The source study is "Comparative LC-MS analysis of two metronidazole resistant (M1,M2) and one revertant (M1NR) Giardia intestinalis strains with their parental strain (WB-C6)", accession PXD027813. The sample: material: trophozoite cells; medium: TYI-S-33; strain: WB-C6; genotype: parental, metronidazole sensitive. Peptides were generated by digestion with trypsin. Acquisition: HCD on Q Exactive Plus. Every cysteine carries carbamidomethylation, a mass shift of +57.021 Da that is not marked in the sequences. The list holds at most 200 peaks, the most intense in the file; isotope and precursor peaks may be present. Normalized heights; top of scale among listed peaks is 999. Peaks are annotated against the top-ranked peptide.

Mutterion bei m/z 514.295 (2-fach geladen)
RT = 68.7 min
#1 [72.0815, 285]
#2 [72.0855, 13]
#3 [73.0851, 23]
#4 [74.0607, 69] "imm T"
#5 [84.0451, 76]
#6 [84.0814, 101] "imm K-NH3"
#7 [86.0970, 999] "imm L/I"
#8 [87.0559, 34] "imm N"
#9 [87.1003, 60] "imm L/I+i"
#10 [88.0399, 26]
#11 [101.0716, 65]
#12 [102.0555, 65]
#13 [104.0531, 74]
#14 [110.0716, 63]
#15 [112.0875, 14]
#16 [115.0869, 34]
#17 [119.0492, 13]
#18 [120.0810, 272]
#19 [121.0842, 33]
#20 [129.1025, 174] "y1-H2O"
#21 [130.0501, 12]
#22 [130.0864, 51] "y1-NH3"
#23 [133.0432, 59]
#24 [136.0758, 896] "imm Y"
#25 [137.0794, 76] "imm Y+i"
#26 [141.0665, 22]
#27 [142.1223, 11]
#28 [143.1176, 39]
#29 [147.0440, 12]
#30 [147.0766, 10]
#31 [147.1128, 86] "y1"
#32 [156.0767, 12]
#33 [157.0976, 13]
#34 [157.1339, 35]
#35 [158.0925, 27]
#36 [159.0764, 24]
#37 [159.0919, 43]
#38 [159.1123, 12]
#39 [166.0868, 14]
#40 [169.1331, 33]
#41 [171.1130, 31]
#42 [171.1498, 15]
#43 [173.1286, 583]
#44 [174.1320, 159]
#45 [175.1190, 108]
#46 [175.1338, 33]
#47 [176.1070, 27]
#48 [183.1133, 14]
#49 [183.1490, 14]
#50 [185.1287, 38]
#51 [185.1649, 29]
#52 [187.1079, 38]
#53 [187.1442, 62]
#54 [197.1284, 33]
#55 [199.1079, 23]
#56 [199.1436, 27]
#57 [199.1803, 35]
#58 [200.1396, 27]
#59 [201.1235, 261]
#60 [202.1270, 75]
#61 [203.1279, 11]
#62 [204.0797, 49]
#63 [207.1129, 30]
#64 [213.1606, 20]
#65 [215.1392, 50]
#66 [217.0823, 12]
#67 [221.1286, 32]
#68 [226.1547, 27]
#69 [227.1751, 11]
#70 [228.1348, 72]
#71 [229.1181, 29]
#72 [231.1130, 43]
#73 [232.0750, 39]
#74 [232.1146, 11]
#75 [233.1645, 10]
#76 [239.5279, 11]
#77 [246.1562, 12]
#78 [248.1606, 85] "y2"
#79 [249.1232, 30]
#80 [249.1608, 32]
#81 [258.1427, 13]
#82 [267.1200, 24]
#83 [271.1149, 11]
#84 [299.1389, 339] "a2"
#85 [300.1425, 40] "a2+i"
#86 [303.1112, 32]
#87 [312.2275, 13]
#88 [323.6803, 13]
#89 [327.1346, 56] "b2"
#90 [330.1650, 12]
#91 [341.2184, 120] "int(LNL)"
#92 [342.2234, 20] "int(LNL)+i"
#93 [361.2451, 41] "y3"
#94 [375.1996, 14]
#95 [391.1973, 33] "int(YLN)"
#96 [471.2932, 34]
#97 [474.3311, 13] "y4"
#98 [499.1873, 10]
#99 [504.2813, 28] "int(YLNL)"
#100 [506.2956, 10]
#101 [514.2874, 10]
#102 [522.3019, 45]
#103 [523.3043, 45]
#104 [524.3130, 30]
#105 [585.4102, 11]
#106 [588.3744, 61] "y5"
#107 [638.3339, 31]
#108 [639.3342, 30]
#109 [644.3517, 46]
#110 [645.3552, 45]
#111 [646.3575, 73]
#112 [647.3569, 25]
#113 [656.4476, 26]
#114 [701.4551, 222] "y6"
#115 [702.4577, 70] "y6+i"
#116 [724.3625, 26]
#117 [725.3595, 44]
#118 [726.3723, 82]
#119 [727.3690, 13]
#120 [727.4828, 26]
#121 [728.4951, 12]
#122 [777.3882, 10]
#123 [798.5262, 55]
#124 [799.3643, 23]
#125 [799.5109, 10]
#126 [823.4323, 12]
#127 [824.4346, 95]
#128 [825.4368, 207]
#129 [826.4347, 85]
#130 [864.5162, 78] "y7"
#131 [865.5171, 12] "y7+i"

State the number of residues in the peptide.
Number of residues: 8.

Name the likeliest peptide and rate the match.
YYLNLITK (0.99)

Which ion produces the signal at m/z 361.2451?
The ion observed at m/z 361.2451 is y3. It represents the last 3 residues (ITK), charge 1+.

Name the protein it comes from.
Uncharacterized protein (GL50803_007422, A8BXA7, Giardia intestinalis), residues 598 to 605.

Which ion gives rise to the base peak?
That peak, m/z 86.0970, is imm L/I: the immonium ion of leucine or isoleucine.

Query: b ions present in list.
b2.